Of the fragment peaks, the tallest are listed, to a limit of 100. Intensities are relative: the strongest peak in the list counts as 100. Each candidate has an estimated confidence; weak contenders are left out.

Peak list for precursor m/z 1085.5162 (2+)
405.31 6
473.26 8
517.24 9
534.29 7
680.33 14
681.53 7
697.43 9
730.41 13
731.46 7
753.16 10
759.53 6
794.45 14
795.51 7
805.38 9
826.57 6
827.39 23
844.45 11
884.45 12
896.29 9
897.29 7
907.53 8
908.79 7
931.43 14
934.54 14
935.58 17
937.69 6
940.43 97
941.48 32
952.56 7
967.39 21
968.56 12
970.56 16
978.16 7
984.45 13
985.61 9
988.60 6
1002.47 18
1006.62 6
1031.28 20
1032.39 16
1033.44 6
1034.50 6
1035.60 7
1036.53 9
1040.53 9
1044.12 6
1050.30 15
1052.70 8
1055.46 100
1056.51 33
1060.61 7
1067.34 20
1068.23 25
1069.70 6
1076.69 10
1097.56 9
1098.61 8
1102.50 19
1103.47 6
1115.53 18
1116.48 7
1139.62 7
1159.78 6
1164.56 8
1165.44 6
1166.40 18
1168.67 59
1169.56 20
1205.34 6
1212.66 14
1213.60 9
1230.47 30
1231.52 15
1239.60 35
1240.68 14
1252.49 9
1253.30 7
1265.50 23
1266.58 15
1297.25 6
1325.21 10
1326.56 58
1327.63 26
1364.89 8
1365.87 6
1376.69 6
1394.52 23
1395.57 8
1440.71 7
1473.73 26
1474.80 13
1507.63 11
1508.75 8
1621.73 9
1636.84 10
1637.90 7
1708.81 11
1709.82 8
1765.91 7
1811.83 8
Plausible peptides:
1. QLYEYFSALDPIQENPDK	50%
2. QLYEYFSAIDPIQENPDK	50%
I/L variants: identical fragment masses.
Explained peaks (first sequence): y4 at 473.26, y6 +QE at 730.41, y8 +PI at 940.43, y9 +D at 1055.46, y10 +L at 1168.67, y11 +A at 1239.60, y12 +S at 1326.56, y13 +F at 1473.73, y14 +Y at 1636.84, y15 +E at 1765.91, b3 +QLY at 405.31, b4 +E at 534.29, b5 +Y at 697.43, b6 +F at 844.45, b7 +S at 931.43, b8 +A at 1002.47, b9 +L at 1115.53, b10 +D at 1230.47, b12 +PI at 1440.71, b15 +QEN at 1811.83, b4-17 at 517.24, b5-17 at 680.33, b6-17 at 827.39, b8-18 at 984.45, b9-18 at 1097.56, prec-18^2 at 1076.69, y6+i at 731.46, y8+i at 941.48, b8-18+i at 985.61, y9+i at 1056.51, b9+i at 1116.48, y10+i at 1169.56, b10+i at 1231.52, y11+i at 1240.68, y13+i at 1474.80, y14+i at 1637.90

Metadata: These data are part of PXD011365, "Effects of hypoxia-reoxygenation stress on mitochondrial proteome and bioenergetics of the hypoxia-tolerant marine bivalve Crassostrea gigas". The sample under study is from Magallana gigas. Sample conditions: material: gill mitochondria; extract: phosphoprotein-enriched mitochondrial proteins. The digestion used trypsin. The fragment scans are low resolution (about ±0.5 m/z).